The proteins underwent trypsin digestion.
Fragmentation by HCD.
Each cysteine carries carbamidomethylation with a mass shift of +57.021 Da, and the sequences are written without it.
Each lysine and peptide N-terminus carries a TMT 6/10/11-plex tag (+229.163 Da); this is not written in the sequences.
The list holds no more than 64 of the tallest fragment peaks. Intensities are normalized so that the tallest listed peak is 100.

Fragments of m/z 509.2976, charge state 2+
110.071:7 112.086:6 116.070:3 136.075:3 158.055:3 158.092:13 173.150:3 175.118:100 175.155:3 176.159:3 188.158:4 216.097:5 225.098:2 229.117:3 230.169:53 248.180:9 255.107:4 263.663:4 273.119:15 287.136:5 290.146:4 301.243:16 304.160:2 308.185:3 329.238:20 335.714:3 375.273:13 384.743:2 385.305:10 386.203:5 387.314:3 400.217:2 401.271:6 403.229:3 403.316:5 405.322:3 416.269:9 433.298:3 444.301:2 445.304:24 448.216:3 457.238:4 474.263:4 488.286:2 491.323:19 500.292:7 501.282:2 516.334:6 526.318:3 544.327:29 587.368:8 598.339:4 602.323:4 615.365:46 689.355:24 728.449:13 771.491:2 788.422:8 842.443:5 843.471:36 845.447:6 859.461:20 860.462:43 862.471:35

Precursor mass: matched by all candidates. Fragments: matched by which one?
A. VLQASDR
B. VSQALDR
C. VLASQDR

The peptide is VSQALDR (B).

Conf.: firm
Fragment assignments:
175.118 y1
230.169 tag ion
615.365 b4
843.471 b6
544.327 b3
689.355 y6
329.238 b1
301.243 a1
273.119 y2-NH3
728.449 b5
158.092 y1-NH3
416.269 b2
587.368 a4
500.292 prec-H2O 2+
112.086 immonium R-NH3
516.334 a3
386.203 y3-NH3
216.097 int(SQ)
287.136 int(SQA)
474.263 y4
598.339 b4-NH3
602.323 y5
290.146 y2
457.238 y4-NH3
526.318 b3-H2O
403.229 y3
229.117 int(LD)
400.217 int(SQAL)